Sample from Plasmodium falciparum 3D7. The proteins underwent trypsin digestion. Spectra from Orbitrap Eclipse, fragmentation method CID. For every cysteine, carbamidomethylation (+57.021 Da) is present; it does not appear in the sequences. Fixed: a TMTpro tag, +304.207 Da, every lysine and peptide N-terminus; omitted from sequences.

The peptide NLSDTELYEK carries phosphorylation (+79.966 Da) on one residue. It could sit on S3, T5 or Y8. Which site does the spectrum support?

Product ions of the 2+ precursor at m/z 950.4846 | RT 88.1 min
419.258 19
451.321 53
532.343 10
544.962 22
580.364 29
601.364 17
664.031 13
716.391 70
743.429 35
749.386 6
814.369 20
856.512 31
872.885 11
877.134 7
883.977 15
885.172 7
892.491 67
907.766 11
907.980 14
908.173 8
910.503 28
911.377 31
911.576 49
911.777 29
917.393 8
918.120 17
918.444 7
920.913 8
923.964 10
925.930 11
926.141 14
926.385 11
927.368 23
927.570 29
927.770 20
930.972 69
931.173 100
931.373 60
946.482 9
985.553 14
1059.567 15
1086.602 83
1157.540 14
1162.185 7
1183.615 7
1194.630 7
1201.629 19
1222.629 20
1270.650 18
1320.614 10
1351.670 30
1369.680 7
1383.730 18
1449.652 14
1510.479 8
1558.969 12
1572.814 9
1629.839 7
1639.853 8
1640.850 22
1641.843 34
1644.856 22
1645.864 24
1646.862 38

The peptide is NLS[Phospho]DTELYEK, with the modification on S3. The modification must be on S3, not on T5, to fit b4 at 814.369, y6 at 1086.602 and y7 at 1201.629. What is seen for y3 at 743.429, y4 at 856.512 and y6 at 1086.602 fits S3 and does not fit Y8.

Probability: 99%
Annotation: {"b1": 419.258, "y1": 451.321, "b2": 532.343, "y2": 580.364, "b3-H3PO4": 601.364, "b4-H3PO4": 716.391, "y3": 743.429, "b4": 814.369, "y4": 856.512, "b6-H3PO4": 946.482, "y5": 985.553, "b7-H3PO4": 1059.567, "y6": 1086.602, "b7": 1157.540, "y7-H2O": 1183.615, "y7": 1201.629, "b8-H3PO4": 1222.629, "y8-H3PO4": 1270.650, "b8": 1320.614, "b9-H3PO4": 1351.670, "y9-H3PO4": 1383.730, "b9": 1449.652}